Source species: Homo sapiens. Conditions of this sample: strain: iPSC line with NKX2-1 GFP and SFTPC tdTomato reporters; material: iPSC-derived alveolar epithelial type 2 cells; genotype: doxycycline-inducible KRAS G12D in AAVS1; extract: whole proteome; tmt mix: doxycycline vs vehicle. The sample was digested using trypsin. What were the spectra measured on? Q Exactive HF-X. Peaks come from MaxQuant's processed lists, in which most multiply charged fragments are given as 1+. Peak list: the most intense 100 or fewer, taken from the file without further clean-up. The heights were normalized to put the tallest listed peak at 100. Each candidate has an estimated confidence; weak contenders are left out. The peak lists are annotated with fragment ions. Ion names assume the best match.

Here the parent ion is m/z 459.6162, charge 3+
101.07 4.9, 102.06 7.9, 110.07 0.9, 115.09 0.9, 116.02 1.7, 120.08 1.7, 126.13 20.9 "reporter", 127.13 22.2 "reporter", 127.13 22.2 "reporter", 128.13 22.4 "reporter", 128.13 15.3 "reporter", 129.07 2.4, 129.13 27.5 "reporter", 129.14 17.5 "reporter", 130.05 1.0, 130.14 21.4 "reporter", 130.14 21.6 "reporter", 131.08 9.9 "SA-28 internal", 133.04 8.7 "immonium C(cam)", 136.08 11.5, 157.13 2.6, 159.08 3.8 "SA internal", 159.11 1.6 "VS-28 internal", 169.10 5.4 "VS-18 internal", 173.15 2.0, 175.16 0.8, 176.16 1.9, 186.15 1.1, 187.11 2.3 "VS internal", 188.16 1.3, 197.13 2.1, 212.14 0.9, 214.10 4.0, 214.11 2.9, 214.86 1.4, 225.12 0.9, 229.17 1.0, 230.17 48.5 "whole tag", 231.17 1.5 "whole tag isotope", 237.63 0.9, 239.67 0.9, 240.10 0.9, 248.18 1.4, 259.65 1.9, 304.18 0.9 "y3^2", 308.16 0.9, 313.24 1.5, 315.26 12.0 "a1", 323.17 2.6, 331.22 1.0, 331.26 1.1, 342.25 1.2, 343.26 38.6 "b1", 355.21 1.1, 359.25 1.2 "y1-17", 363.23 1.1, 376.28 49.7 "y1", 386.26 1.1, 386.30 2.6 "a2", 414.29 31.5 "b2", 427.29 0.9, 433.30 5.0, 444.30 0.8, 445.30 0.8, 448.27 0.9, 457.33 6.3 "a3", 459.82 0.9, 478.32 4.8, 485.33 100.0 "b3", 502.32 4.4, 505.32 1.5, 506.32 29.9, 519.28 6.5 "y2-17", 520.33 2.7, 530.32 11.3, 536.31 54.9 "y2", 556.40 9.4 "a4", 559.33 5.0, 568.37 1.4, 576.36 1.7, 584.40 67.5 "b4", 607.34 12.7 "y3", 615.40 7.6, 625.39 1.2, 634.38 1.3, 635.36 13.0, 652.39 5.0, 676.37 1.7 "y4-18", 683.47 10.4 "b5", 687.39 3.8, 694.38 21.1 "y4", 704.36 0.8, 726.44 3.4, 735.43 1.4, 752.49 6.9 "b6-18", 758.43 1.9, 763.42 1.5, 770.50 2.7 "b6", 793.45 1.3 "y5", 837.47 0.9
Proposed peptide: [+229.1629]-LAAVVSAC[+57.0215]K[+229.1629] (prob. 0.99)
Modified residues: a TMT 6/10/11-plex tag on the N-terminus, carbamidomethylation on C8 and a TMT 6/10/11-plex tag on K9
Share of listed intensity explained: 79%
Bonds covered: 8 of 8
Protein: DNA-dependent protein kinase catalytic subunit (PRKDC, P78527)
Location: 1448-1456
Order not shown by the fragments: none